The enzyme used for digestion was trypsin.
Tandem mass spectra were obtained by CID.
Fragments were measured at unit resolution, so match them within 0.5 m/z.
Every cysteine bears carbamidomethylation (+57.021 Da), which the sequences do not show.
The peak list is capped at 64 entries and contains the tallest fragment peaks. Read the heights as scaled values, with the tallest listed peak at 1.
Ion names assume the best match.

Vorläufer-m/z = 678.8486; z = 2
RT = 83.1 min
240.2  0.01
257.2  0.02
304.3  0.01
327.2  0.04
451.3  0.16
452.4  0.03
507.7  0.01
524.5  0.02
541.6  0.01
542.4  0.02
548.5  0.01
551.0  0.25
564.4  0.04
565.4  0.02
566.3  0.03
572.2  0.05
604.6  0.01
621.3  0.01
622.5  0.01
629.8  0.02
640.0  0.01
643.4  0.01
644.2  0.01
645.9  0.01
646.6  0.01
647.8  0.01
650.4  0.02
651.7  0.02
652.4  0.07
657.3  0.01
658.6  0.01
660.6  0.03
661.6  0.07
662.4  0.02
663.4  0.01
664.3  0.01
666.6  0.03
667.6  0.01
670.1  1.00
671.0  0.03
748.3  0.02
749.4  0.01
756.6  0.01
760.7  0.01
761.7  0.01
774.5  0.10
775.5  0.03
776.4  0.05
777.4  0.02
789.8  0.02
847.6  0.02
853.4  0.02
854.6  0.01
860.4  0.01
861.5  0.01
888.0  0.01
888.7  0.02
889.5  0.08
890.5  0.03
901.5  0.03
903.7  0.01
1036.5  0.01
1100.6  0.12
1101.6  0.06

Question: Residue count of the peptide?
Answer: Number of residues: 11.

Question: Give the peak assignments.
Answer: 257.2 b2+, 451.3 y3+, 551.0 y9++, 564.4 y4+, 565.4 y4+ 13C, 566.3 b5-NH3+, 652.4 a6+, 670.1 p-H2O++, 774.5 y6+, 776.4 b7-NH3+, 777.4 b7-NH3+ 13C, 889.5 b8-NH3+, 890.5 b8-NH3+ 13C, 1100.6 y9+, 1101.6 y9+ 13C

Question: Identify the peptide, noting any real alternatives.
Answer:
* QQPDNPLIFER [confident]